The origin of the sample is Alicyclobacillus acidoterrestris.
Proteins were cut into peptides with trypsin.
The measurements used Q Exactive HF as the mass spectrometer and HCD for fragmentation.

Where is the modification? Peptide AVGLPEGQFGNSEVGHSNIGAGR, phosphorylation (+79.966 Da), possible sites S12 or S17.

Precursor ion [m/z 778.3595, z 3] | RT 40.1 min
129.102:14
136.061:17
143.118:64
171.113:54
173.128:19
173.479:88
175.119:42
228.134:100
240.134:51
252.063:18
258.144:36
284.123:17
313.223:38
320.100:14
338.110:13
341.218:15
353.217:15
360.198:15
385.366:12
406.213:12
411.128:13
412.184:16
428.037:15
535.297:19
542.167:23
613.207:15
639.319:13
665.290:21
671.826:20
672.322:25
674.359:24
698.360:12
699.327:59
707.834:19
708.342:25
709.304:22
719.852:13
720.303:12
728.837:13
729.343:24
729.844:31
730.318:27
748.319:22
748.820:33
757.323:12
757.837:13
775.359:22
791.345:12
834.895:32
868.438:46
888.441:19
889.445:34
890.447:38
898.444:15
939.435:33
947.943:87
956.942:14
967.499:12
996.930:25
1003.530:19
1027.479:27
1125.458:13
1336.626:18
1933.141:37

The signal assigned to y7 at 674.359, y9 at 868.438 and y10 at 967.499 is compatible with S12 and not with S17. The site of modification is S12; the peptide is AVGLPEGQFGNS(+79.97)EVGHSNIGAGR.

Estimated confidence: confident
Ions assigned:
175.119 → y1
360.198 → y4
674.359 → y7
406.213 → y8++
868.438 → y9
967.499 → y10
791.345 → y15++
996.930 → y19++
171.113 → b2
228.134 → b3
341.218 → b4
1336.626 → y14-H3PO4
834.895 → y17-H3PO4++
947.943 → y19-H3PO4++
143.118 → a2
313.223 → a4
284.123 → internal-PEG
412.184 → internal-PEGQ